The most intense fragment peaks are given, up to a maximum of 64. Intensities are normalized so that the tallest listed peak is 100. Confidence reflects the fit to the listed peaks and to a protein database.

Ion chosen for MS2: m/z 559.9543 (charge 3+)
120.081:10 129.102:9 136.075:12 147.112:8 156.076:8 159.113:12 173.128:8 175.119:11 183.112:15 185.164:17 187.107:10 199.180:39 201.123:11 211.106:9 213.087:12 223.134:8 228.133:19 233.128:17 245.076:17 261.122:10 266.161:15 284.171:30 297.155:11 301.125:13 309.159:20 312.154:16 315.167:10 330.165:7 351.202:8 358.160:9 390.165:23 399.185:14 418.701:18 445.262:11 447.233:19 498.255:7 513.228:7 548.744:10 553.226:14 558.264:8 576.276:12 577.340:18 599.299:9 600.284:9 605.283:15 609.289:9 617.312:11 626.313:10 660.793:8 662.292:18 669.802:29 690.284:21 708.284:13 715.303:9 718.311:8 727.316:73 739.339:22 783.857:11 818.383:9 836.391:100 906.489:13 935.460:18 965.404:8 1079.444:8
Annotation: y6 at 836.391; y2 at 284.171; internal PYE at 390.165; y5 at 739.339; internal PYEYH at 690.284; b2 at 228.133; y3 at 447.233; y7 at 935.460; y6++ at 418.701; internal VET-H2O at 312.154; y2-H2O at 266.161; internal PYEY at 553.226; y4 at 576.276; Y immonium at 136.075; b3-H2O at 297.155; b3 at 315.167; b6-H2O at 626.313; b2-NH3 at 211.106; y6-H2O at 818.383; y1-H2O at 129.102; y4-H2O at 558.264; y1 at 147.112; internal VET at 330.165
Potential peptides:
* LNSVETVVPYEYHK (99%)
Molecular formula: C77H116N18O24
Precursor mass error: +0.0 ppm
Explained intensity: 42%
Backbone bonds with an ion: 9 of 13
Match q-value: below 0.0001
Precursor neutral mass: 1676.841 Da
Stretches of unproven order: L1-N2, V4-V7

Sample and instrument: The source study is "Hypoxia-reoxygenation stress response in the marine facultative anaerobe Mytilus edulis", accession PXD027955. The sample comes from Mytilus edulis. Digestion enzyme: trypsin. Source instrument: Q Exactive.